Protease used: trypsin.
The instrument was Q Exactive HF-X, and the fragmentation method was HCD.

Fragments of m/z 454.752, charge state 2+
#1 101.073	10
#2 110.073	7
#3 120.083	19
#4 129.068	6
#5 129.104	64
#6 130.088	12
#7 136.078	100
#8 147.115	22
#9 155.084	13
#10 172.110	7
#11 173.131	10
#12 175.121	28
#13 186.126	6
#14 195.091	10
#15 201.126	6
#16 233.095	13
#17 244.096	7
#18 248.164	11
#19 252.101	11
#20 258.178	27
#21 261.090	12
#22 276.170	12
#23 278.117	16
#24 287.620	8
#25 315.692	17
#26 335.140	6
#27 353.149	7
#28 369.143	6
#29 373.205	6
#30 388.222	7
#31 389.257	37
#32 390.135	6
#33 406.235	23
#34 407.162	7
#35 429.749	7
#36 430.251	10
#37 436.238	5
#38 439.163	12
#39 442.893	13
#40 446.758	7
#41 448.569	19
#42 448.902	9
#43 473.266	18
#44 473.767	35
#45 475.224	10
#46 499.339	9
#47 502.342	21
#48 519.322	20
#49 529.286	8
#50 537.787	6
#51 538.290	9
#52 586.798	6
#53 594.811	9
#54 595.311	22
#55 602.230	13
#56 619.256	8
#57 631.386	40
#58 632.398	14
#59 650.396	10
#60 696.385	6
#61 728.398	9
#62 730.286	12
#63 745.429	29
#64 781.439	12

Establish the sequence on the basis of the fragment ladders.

The precursor sits at m/z 454.752 with charge 2+, so the neutral mass is 907.489 Da.

y-ion ladder, read starting at the C-terminus, from H2O plus a proton (19.018):
y1 175.121: +156.103 = R
y2 276.170: +101.049 = T
y3 389.257: +113.087 = L/I
y4 502.342: +113.085 = L/I
y5 631.386: +129.044 = E
y6 745.429: +114.043 = N
Interval from the last y ion to the full peptide (MH+): 163.07 = Y

Reading the b ions from the N-terminus, with a proton (1.007) as the start:
b2 278.117: +277.110 = a gap, perhaps N + Y
b3 407.162: +129.045 = E

Match = YNEILTR, mass (calc.) = 907.476 Da. These steps cannot tell L from I.

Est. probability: 0.99
Fragment matches: y1+ at 175.121, y2+ at 276.170, y3+ at 389.257, y4+ at 502.342, y5+ at 631.386, y6+ at 745.429, b2+ at 278.117, b3+ at 407.162, y6-NH3+ at 728.398, b2-NH3+ at 261.090, b3-NH3+ at 390.135, Y immonium at 136.078
Looks chimeric with: GHEDYQIIGTTK (3+, m/z 454.57): y1+ at 147.115, b2+ at 195.091, y2+ at 248.164, y4+ at 406.235, b4+ at 439.163, y5+ at 519.322, b5+ at 602.230, b6+ at 730.286